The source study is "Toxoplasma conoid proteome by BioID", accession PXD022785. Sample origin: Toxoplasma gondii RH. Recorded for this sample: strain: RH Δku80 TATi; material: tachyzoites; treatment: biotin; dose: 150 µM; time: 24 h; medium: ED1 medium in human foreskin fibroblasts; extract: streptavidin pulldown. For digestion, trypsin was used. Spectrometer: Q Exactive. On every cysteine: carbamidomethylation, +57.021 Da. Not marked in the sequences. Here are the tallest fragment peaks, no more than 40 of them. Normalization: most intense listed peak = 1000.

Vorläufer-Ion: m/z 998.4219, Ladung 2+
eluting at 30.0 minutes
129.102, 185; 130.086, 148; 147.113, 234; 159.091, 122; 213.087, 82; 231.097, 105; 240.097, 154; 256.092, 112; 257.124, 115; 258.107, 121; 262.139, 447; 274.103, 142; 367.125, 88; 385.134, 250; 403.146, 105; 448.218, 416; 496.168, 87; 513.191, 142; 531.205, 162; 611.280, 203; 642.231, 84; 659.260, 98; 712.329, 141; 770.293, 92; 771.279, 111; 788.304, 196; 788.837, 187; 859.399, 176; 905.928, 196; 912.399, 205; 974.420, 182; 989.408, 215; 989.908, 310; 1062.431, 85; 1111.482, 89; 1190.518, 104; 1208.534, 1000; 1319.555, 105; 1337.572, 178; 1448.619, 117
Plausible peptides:
1) GDTEQQEPHDFTYWDK 0.99
Mods: none
Precursor mass error: +0.5 ppm
Explained intensity: 94%
Bonds covered: 14 of 15
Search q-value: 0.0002
Observed mass: 1994.829 Da
Order not fixed by the main ion series: G1-D2
Ions assigned: 147.113 = y1 | 262.139 = y2 | 448.218 = y3 | 611.280 = y4 | 712.329 = y5 | 859.399 = y6 | 974.420 = y7 | 1111.482 = y8 | 1208.534 = y9 | 1337.572 = y10 | 912.399 = y14++ | 274.103 = b3 | 403.146 = b4 | 531.205 = b5 | 659.260 = b6 | 788.304 = b7 | 129.102 = y1-H2O | 130.086 = y1-NH3 | 1190.518 = y9-H2O | 1319.555 = y10-H2O | 1448.619 = y11-NH3 | 788.837 = y12-NH3++ | 256.092 = b3-H2O | 385.134 = b4-H2O | 513.191 = b5-H2O | 642.231 = b6-NH3 | 770.293 = b7-H2O | 771.279 = b7-NH3 | 989.408 = precursor-H2O++ | 989.908 = precursor-NH3++ | 213.087 = internal-TE-H2O | 231.097 = internal-TE | 240.097 = internal-EQ-H2O | 257.124 = internal-QQ | 258.107 = internal-EQ | 159.091 = immonium W